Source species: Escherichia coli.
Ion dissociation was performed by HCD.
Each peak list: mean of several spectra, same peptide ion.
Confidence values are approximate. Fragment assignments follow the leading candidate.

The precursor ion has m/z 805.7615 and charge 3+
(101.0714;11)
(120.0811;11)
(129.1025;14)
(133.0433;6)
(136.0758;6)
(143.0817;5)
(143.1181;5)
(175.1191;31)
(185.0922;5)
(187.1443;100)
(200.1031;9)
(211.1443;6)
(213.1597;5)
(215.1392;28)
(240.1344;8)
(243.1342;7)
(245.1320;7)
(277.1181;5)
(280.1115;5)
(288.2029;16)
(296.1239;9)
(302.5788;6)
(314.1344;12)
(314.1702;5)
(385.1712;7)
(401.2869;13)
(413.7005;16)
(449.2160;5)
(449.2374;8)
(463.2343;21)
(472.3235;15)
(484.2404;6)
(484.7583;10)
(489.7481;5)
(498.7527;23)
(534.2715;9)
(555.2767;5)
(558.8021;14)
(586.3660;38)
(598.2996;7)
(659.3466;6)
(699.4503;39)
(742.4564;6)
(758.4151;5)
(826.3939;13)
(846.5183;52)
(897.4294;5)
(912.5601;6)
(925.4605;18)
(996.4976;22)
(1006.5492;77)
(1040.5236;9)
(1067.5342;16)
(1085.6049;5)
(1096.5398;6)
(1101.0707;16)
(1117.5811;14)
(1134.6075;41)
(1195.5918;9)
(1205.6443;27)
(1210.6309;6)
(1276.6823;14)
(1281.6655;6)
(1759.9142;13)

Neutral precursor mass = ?
The neutral mass is 2414.263 Da, from (m/z − 1.00728) × 3.

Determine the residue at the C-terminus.
That is arginine (R).

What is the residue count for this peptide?
Residue count: 22.

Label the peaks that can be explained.
101.0714,Imm-Q
120.0811,Imm-F
133.0433,Imm-C(cam)
143.0817,int. AA
175.1191,y1
185.0922,int. PS
187.1443,a2
200.1031,int. AQ
211.1443,int. LP
215.1392,b2
288.2029,y2
296.1239,int. PSE-H2O
314.1344,int. PSE
385.1712,int. PATD
401.2869,y3
472.3235,y4
484.2404,int. PATDV
555.2767,int. PATDVA
586.3660,y5
699.4503,y6
846.5183,y7
1006.5492,y8
1040.5236,b10
1101.0707,y20++
1117.5811,y9-NH3
1134.6075,y9
1205.6443,y10
1210.6309,b12
1276.6823,y11
1281.6655,b13
1759.9142,y16

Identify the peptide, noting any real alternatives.
TLPSEKPATDVAAQC[Carbamidomethyl]FLNALIR - confident, 99%

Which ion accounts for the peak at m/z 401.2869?
The peak at m/z 401.2869 belongs to y3, i.e. the last 3 residues (LIR), charge 1+.

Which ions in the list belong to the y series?
y1, y2, y3, y4, y5, y6, y7, y8, y9, y10, y11, y16 and y20.